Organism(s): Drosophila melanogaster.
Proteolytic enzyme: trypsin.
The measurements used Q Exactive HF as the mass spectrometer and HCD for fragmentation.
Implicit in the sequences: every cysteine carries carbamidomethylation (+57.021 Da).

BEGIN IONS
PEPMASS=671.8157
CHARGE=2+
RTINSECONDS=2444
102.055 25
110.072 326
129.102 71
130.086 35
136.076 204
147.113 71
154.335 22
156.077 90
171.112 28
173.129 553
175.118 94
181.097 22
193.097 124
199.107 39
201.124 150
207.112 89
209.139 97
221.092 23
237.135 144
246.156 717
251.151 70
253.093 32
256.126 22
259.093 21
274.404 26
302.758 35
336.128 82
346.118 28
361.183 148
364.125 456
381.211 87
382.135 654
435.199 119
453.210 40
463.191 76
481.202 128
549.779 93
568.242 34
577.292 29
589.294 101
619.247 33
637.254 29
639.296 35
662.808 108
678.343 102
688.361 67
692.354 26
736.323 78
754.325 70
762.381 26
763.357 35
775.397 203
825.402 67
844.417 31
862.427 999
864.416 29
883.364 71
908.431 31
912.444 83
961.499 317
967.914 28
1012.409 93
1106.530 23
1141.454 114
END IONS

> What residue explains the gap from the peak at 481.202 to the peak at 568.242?
Measured gap 87.040 versus residue mass 87.032: a match to serine (S).

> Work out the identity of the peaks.
- y1, 175.118
- y2, 246.156
- y3, 361.183
- y5, 589.294
- y6, 688.361
- y7, 775.397
- y8, 862.427
- y9, 961.499
- y10++, 549.779
- b3, 382.135
- b4, 481.202
- b5, 568.242
- y8-H2O, 844.417
- b3-H2O, 364.125
- b4-H2O, 463.191
- b6-H2O, 637.254
- b7-H2O, 736.323
- a1, 102.055
- a4, 453.210
- precursor-H2O++, 662.808
- int HV-CO, 209.139
- int HV, 237.135
- int DH, 253.093
- immonium H, 110.072

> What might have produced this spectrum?
EDHVSSVLDDAR (near certain)

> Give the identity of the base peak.
The signal at m/z 862.427 is annotated y8: the last 8 residues (SSVLDDAR), charge 1+.

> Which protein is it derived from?
V-type proton ATPase subunit E (Vha26, P54611), residues 88 to 99.